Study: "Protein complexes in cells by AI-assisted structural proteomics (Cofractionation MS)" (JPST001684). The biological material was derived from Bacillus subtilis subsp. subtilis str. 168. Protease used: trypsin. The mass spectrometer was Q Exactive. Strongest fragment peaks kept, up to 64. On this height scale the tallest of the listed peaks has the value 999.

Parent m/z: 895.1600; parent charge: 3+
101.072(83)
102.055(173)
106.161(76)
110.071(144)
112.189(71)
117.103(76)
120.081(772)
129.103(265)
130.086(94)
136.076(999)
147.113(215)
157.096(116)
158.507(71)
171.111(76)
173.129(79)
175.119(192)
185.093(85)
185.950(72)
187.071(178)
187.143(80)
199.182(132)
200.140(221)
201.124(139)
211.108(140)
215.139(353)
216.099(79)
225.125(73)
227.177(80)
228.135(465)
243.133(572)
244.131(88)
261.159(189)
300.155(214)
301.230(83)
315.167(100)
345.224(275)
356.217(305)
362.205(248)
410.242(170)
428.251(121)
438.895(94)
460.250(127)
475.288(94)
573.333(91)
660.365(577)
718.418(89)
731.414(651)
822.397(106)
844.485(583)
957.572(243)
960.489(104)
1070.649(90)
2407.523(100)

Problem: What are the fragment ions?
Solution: y1 +R 175.119; y3 +VA 345.224; y4 +D 460.250; y5 +L 573.333; y6 +S 660.365; y7 +A 731.414; y8 +L 844.485; y9 +L 957.572; y10 +L 1070.649; b2 +VQ 228.135; b3 +S 315.167; b4 +I 428.251; b2-NH3 211.108; b4-H2O 410.242; a2 200.140; VA internal 171.111; SI-CO internal 173.129; LT-CO internal 187.143; IL-CO internal 199.182; SI internal 201.124; LT internal 215.139; QS internal 216.099; IL internal 227.177; imm. Q 101.072; imm. Y 136.076

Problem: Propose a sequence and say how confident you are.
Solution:
1) VQSILSMLTTTSTSYLLLASLDVAR	secure, 99%

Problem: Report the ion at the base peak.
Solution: m/z 136.076: imm. Y, the immonium ion of tyrosine.

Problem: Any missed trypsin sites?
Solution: No.